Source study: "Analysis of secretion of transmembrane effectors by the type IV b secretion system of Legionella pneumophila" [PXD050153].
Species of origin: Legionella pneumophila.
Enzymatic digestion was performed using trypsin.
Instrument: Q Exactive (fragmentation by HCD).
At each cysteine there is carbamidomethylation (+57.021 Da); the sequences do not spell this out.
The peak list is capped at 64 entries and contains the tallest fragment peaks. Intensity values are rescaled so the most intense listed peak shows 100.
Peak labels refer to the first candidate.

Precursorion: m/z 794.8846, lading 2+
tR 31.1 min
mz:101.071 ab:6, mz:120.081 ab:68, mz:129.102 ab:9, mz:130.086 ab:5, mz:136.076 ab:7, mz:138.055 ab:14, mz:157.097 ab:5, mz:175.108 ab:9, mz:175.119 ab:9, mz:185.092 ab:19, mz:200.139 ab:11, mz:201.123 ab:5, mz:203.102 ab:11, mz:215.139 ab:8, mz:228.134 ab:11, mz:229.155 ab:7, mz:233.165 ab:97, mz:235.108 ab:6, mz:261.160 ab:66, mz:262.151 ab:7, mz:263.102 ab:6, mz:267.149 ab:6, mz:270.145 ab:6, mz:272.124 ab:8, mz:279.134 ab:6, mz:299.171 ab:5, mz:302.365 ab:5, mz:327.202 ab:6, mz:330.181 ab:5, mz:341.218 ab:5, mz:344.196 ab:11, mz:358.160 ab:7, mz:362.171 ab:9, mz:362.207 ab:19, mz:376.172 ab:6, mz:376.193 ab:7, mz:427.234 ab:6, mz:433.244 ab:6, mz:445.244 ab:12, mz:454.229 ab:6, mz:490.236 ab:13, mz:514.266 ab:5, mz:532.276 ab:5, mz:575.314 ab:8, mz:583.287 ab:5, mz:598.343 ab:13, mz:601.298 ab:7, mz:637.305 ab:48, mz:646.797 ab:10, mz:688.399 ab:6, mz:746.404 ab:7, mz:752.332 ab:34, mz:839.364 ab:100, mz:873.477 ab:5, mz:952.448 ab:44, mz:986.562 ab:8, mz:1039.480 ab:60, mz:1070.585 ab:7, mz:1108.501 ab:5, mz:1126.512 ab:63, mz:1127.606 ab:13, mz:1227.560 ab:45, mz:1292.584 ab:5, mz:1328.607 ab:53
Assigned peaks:
175.12: y1 +R
262.15: y2 +S
376.19: y3 +N
490.24: y4 +N
637.31: y5 +F
752.33: y6 +D
839.36: y7 +S
1039.48: y9 +SL
1126.51: y10 +S
1227.56: y11 +T
1328.61: y12 +T
261.16: b2 +FL
362.21: b3 +T
1108.50: y10-H2O
344.20: b3-H2O
445.24: b4-H2O
532.28: b5-H2O
233.17: a2
175.11: internal TT-CO
185.09: internal TT-H2O
201.12: internal SL
203.10: internal TT
215.14: internal LT
235.11: internal DF-CO
263.10: internal DF
120.08: immonium F
Potential peptides:
  FLTTSSLSDFNNSR [0.99]
PTMs: none | Formula: C68H105N19O25 | Mass error: +1.1 ppm | Explained intensity: 72% | Bonds covered: 11 of 13 | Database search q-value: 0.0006 | Order not shown by the fragments: F1-L2, S6-L7